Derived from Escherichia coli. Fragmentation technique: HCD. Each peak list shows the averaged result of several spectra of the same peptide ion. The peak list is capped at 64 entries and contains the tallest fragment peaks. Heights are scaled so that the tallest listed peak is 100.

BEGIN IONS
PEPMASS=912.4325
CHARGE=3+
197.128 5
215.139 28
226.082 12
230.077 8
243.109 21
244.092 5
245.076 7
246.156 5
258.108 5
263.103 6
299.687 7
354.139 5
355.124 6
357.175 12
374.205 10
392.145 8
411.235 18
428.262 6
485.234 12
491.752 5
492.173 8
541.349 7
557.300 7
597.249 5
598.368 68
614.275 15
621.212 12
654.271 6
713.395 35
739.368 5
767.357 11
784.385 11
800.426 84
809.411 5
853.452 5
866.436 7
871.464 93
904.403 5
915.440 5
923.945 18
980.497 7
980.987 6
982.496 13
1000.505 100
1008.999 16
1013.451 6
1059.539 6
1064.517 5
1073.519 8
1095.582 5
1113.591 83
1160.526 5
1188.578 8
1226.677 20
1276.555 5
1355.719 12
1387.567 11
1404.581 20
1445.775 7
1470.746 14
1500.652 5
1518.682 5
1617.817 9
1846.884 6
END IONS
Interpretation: IENQEGLNN[Deamidated]FDEILEASDGIMVARG
Confidence: weak
Competing matches: IENQEGLN[Deamidated]NFDEILEASDGIMVARG, weak
Source protein: Pyruvate kinase I (pykF, P0AD61)
Annotated peaks, taking the likeliest candidate: b3 at 357.175, b4 at 485.234, b5 at 614.275, b7 at 784.385, b9 at 1013.451, b10 at 1160.526, b12 at 1404.581, b5-NH3 at 597.249, b6-NH3 at 654.271, b7-NH3 at 767.357, b12-NH3 at 1387.567, b13-NH3 at 1500.652, a2 at 215.139, internal FDE at 392.145, internal NN[Deamidated]FD at 492.173